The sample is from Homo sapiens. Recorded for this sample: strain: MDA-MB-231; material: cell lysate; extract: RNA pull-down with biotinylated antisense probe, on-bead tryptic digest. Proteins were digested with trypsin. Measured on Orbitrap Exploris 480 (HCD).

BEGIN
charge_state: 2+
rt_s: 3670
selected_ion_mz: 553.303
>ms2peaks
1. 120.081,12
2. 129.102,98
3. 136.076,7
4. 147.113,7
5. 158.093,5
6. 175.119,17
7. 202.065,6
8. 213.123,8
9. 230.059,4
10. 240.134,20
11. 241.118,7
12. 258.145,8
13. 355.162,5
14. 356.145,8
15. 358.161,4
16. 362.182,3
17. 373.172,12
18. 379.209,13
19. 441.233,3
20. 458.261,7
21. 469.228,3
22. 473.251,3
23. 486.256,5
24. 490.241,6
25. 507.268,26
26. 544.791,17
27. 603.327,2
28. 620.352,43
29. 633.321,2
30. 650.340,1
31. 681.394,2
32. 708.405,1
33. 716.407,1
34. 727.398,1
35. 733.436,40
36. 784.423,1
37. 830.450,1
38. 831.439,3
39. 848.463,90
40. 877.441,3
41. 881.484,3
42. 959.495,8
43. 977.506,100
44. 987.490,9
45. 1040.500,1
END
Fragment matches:
y1 175.119
y3 379.209
y4 507.268
y5 620.352
y6 733.436
y7 848.463
y8 977.506
b2 258.145
b3 373.172
b4 486.256
b6 727.398
b7 784.423
y1-NH3 158.093
y3-NH3 362.182
y4-NH3 490.241
y5-NH3 603.327
y6-NH3 716.407
y7-H2O 830.450
y7-NH3 831.439
y8-H2O 959.495
b2-H2O 240.134
b2-NH3 241.118
b3-H2O 355.162
b3-NH3 356.145
b4-NH3 469.228
a4 458.261
parent-NH3^2 544.791
int. EDI 358.161
immonium F 120.081
Ranked matches:
1. KEDIIQGFR	confident
Molecular formula: C49H80N14O15
Backbone bonds with an ion: 8 of 8
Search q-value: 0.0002
Protein: X-ray repair cross-complementing protein 5 (XRCC5, P13010)
Location: 307-315
Species: Homo sapiens
Observed mass: 1104.591 Da